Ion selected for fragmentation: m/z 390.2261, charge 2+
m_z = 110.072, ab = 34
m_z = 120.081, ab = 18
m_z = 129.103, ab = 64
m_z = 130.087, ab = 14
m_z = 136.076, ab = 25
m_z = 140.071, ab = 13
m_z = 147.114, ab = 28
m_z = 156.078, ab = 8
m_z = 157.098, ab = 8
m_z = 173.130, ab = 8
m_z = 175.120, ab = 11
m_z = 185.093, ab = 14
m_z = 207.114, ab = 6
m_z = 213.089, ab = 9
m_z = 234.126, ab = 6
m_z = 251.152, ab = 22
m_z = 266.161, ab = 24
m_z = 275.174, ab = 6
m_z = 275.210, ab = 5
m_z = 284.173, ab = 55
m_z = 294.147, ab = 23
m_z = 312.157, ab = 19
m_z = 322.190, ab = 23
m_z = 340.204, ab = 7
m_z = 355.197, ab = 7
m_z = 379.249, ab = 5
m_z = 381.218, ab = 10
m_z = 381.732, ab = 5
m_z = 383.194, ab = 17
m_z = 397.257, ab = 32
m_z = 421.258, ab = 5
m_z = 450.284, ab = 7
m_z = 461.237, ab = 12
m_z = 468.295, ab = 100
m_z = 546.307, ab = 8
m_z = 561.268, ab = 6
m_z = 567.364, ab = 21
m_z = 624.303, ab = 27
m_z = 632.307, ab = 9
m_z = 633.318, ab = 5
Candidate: [Glu->pyro-Glu]-ETVALHK [75%]
Annotation:
| m/z | ion |
|---|---|
| 468.30 | y4 |
| 129.10 | y1-H2O |
| 284.17 | y2 |
| 110.07 | immonium H |
| 397.26 | y3 |
| 147.11 | y1 |
| 266.16 | y2-H2O |
| 294.15 | b3-H2O |
| 322.19 | int(ALH) |
| 251.15 | int(LH) |
| 567.36 | y5 |
| 312.16 | b3 |
| 383.19 | b4 |
| 130.09 | y1-NH3 |
| 185.09 | a2 |
| 381.22 | parent-H2O++ |
| 213.09 | b2 |
| 355.20 | a4 |
| 450.28 | y4-H2O |
| 421.26 | int(VALH) |
| 379.25 | y3-H2O |

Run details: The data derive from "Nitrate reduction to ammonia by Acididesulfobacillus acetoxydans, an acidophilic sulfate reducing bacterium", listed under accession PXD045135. The biological material was derived from Acididesulfobacillus acetoxydans. The sample: strain: DSM 29876; material: cells; medium: anoxic basal medium with glycerol and yeast extract; time: mid-exponential phase; treatment: nitrate as electron acceptor (20 mM nitrate). Digestion enzyme: trypsin. Fragmentation was carried out by HCD, with Orbitrap Exploris 480 as the instrument.